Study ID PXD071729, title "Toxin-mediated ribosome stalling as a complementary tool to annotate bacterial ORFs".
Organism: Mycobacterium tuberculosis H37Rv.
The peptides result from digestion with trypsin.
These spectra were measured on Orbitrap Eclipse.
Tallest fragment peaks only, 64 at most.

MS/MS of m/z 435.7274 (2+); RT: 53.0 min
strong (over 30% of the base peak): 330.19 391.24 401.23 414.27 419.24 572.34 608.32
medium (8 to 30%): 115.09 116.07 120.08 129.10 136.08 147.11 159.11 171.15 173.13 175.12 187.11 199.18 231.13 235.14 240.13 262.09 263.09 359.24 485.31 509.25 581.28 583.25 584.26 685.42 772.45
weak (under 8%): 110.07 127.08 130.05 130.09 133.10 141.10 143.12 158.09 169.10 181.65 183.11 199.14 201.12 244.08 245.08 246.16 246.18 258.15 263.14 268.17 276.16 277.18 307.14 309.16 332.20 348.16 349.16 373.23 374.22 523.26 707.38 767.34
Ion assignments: y1 +R (175.12), y4 +SGW[+3.9949] (509.25), y5 +V (608.32), y6 +V (707.38), b2 +YV (263.14), y1-17 (158.09), y2-17 (348.16), a2 (235.14), immonium Y (136.08)
Peptide candidates:
* YVVSGW[+3.9949]R - toss-up, 40%